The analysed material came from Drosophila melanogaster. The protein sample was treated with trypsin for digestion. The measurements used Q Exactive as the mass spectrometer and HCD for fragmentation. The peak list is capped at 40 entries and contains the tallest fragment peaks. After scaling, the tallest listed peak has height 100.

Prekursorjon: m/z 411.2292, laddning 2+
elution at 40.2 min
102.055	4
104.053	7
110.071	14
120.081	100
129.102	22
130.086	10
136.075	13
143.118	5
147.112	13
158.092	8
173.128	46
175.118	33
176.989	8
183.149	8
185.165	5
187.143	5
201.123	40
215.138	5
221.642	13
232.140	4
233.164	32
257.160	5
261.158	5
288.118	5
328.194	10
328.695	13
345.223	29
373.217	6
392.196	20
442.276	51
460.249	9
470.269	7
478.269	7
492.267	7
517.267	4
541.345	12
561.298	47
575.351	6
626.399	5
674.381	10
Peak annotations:
* 120.081 = immonium F
* 561.298 = y5
* 175.118 = y1
* 233.164 = a2
* 345.223 = y3
* 328.194 = y3-NH3
* 674.381 = y6
* 460.249 = y4
* 158.092 = y1-NH3
* 215.138 = internal LT
* 187.143 = internal LT-CO
* 257.160 = y2-NH3
* 261.158 = b2
* 288.118 = internal TDA
Match: FLTDAVR
Confidence: secure, 99%
PTMs: none
Chemical formula: C37H60N10O11
Share of listed intensity explained: 46%
Protein: Symplekin (Sym, Q8MSU4)
Neutral mass: 820.444 Da